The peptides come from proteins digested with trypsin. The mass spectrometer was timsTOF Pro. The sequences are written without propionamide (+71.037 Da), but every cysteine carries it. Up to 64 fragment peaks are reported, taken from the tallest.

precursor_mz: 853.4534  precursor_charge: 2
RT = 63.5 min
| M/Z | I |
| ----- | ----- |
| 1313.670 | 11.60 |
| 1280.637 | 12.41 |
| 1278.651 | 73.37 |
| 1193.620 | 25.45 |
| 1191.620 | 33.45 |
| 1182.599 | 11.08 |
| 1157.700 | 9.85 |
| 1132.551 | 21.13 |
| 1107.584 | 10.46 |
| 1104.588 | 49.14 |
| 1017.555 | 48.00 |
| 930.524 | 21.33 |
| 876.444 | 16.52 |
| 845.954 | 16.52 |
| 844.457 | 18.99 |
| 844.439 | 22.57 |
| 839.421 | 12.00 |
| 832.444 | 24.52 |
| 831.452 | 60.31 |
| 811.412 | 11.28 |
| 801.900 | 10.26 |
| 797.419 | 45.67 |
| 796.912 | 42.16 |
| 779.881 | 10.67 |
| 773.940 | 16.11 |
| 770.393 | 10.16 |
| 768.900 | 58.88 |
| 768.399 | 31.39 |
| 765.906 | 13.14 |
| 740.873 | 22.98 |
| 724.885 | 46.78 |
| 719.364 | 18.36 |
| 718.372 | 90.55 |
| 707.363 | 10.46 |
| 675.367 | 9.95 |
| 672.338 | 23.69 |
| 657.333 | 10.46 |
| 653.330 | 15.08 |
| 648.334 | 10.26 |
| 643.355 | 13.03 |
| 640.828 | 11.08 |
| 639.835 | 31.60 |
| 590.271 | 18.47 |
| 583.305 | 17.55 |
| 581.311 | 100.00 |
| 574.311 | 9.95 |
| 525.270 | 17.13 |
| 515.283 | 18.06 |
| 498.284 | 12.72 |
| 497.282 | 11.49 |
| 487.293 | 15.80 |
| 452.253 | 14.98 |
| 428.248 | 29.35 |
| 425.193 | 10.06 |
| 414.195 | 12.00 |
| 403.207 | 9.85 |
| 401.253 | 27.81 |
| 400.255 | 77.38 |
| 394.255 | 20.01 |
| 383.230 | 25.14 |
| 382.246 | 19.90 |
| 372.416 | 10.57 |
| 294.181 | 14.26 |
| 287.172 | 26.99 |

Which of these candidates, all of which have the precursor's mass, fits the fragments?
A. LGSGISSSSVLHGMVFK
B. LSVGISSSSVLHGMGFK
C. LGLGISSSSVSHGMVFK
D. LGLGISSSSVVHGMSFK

LGSGISSSSVLHGMVFK, option A.

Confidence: near certain
Interpreted peaks: y2 at 294.181 | a5 at 400.255 | b5 at 428.248 | b6-H2O at 497.282 | b6 at 515.283 | y5 at 581.311 | y12++ at 639.835 | b14-H2O++ at 648.334 | b14++ at 657.333 | y6 at 718.372 | y14++ at 724.885 | y15++ at 768.399 | y16++ at 796.912 | y16++ 13C at 797.419 | y7 at 831.452 | precursor-H2O++ at 844.439 | y8 at 930.524 | y9 at 1017.555 | y10 at 1104.588 | b12-H2O at 1107.584 | b13 at 1182.599 | y11 at 1191.620 | y12 at 1278.651 | b14 at 1313.670